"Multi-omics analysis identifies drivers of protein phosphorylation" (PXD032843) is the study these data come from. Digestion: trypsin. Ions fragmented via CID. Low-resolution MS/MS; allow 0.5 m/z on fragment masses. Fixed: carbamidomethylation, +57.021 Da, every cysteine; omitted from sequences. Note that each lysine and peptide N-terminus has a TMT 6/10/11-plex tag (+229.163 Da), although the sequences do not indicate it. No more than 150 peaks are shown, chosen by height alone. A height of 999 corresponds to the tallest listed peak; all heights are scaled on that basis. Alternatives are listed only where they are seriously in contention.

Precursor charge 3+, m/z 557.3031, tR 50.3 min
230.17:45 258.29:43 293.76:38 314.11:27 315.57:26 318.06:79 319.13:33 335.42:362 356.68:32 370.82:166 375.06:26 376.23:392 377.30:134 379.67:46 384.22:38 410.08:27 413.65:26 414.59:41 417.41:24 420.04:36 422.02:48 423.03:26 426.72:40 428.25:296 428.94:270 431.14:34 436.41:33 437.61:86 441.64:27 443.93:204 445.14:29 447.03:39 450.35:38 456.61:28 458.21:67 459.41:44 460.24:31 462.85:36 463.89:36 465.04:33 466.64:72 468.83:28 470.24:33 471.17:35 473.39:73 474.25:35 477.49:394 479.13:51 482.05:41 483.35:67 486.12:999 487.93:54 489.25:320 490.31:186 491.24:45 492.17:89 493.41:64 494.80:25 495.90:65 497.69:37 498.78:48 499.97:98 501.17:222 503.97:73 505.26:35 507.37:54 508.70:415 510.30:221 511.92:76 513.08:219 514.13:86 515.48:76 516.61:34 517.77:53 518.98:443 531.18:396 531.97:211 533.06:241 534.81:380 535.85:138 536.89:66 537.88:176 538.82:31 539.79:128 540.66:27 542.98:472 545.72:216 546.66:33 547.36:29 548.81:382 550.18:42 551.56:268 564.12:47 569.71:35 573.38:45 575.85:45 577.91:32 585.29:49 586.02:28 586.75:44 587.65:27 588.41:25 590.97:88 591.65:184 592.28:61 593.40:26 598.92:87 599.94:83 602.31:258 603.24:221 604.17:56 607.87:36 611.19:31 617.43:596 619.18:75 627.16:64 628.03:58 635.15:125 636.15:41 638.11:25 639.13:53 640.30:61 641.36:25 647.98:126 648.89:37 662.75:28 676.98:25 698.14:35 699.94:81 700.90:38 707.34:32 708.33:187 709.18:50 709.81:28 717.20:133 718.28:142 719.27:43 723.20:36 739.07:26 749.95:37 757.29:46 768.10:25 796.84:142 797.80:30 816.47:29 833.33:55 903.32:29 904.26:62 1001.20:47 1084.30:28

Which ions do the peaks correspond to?
335.42 b4-H3PO4^2, 370.82 b5-H3PO4^2, 376.23 y1, 377.30 y1 isotope, 428.25 b6-H3PO4^2, 477.49 b6^2, 486.12 b7-H3PO4^2, 489.25 y2, 534.81 b7^2, 542.98 y7^2, 551.56 prec-H2O^3, 591.65 b8^2, 598.92 b9-H3PO4^2, 602.31 y3, 647.98 b9^2, 717.20 y4

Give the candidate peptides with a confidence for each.
REAT(+79.97)ADDLIK
How sure: 0.99

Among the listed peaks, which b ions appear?
b6, b7, b8 and b9.

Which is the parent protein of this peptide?
DNA damage-binding protein 1 (Ddb1, Q3U1J4), residues 1122 to 1131.